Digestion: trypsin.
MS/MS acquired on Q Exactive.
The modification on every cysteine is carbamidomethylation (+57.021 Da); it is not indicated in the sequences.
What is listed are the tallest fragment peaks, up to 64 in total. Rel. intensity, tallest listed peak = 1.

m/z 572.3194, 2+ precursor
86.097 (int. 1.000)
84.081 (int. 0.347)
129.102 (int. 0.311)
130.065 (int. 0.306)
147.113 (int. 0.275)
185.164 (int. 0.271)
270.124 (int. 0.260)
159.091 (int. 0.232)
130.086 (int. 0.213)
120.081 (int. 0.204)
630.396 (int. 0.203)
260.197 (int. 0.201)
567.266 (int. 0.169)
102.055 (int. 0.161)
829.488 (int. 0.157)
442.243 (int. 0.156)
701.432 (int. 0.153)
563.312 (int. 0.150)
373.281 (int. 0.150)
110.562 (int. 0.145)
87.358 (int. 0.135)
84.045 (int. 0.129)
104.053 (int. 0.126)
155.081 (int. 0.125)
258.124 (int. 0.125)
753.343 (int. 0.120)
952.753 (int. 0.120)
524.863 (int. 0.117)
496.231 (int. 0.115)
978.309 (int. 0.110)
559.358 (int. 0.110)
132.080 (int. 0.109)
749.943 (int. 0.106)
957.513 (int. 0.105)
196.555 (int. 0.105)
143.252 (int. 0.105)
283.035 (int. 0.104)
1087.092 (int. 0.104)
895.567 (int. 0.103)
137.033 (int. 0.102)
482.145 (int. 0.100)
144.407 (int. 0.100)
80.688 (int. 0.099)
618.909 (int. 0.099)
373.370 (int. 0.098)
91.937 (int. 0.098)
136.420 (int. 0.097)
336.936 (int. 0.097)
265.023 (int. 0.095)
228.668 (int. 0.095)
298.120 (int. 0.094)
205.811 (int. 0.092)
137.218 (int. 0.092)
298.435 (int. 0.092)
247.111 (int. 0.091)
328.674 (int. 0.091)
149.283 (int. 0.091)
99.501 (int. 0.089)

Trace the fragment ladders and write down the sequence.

Precursor at m/z 572.3194 and 2+, hence neutral mass 1142.624 Da.

y series | from C-terminus | start H2O + H+ (19.018):
y1 147.113: +128.095 = K
y2 260.197: +113.084 = L/I
y3 373.281: +113.084 = L/I
y4 559.358: +186.077 = W
y5 630.396: +71.038 = A
y6 701.432: +71.036 = A
y7 829.488: +128.056 = Q
Last y ion to whole peptide (MH+): 314.14 = possibly Q + W

Together the steps give [gap 314.14]QAAWLLK, with each open stretch written as its mass. Read L as L or I.

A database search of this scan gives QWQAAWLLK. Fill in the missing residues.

QW accounts for the 314.14 gap (calc. 314.138).
Its calculated mass is 1142.624 Da, and the precursor gives 1142.624.

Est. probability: 0.99
Peak annotations:
L/I immonium	86.10
K-NH3 immonium	84.08
y1-H2O+	129.10
y1+	147.11
W immonium	159.09
y1-NH3+	130.09
y5+	630.40
y2+	260.20
b5-H2O+	567.27
y7+	829.49
int(AAWL)	442.24
y6+	701.43
p-H2O++	563.31
y3+	373.28
Q-NH3 immonium	84.05
b6-H2O+	753.34
b4-H2O+	496.23
y4+	559.36
b2-NH3+	298.12